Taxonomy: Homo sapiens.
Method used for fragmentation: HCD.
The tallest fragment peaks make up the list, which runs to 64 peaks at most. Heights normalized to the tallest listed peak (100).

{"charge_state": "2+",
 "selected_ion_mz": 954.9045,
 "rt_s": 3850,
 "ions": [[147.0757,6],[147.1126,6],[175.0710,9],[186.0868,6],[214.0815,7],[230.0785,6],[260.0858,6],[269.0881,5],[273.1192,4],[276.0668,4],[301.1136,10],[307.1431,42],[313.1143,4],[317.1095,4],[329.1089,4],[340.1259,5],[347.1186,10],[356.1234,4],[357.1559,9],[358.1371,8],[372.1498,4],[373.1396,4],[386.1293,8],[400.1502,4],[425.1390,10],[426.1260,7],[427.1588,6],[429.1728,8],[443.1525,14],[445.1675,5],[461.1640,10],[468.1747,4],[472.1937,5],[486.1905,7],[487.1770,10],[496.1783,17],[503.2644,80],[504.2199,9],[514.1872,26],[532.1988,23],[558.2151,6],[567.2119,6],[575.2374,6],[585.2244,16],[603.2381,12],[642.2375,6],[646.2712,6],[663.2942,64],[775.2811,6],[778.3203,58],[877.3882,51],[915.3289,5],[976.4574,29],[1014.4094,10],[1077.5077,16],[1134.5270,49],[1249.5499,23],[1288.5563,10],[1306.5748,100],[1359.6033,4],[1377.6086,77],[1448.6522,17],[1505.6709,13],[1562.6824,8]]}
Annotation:
m/z 147.11: y1 +K
m/z 307.14: y2 +C(cam)
m/z 503.26: y4 +PV
m/z 663.29: y5 +C(cam)
m/z 778.32: y6 +D
m/z 877.39: y7 +V
m/z 976.46: y8 +V
m/z 1077.51: y9 +T
m/z 1134.53: y10 +G
m/z 1249.55: y11 +D
m/z 1306.57: y12 +G
m/z 1377.61: y13 +A
m/z 1448.65: y14 +A
m/z 1505.67: y15 +G
m/z 1562.68: y16 +G
m/z 175.07: b2 +SS
m/z 347.12: b4 +GD
m/z 461.16: b6 +GG
m/z 532.20: b7 +A
m/z 603.24: b8 +A
m/z 775.28: b10 +GD
m/z 646.27: y5-17
m/z 1288.56: y12-18
m/z 1359.60: y13-18
m/z 214.08: b3-18
m/z 329.11: b4-18
m/z 386.13: b5-18
m/z 443.15: b6-18
m/z 514.19: b7-18
m/z 585.22: b8-18
m/z 1014.41: b13-18
m/z 147.08: a2
m/z 575.24: a8
m/z 186.09: GGA internal
m/z 230.08: GDG internal
m/z 260.09: SGD internal
m/z 276.07: DC(cam) internal
m/z 301.11: DGGA internal
m/z 317.11: SGDG internal
m/z 357.16: C(cam)PV internal
Leading candidate: SSGDGGAAGDGTVVDC(cam)PVC(cam)K
Confidence: 99%
Other candidates: none found
Formula: C74H121N23O32S2
Theoretical neutral mass: 1907.7989 Da
Intensity explained: 85%
From protein: Transcription intermediary factor 1-beta (TRIM28, Q13263)
Taxon: Homo sapiens
Precursor neutral mass: 1907.794 Da